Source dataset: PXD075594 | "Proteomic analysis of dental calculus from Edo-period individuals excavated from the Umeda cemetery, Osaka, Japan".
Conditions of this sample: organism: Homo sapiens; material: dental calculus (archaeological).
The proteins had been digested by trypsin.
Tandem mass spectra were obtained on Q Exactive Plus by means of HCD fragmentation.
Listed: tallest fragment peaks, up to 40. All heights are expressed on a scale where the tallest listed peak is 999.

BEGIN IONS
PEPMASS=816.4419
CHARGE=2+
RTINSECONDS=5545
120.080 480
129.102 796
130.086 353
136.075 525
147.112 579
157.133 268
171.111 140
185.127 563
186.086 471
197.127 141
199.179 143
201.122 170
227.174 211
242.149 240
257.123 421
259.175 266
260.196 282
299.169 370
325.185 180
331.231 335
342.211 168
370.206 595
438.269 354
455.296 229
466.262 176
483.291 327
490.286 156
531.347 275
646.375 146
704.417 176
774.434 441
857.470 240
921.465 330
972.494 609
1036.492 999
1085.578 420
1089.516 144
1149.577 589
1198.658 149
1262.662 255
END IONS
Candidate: LAGQLLDM[Oxidation]GADSIALK
Match probability: 90%
Monoisotopic mass: 1630.8600 Da | Error: +5.7 ppm | Matched intensity: 81% | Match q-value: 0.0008 | Observed mass: 1630.869 Da
Interpreted peaks: 147.112: y1, 260.196: y2, 331.231: y3, 531.347: y5, 646.375: y6, 774.434: y8, 921.465: y9, 1036.492: y10, 1149.577: y11, 1262.662: y12, 185.127: b2, 242.149: b3, 370.206: b4, 483.291: b5, 129.102: y1-H2O, 130.086: y1-NH3, 857.470: y9-CH4SO, 972.494: y10-CH4SO, 1085.578: y11-CH4SO, 1198.658: y12-CH4SO, 466.262: b5-NH3, 157.133: a2, 342.211: a4, 455.296: a5, 186.086: GQ internal, 199.179: LL-CO internal, 201.122: SI internal, 227.174: LL internal, 257.123: AGQ internal, 299.169: GQL internal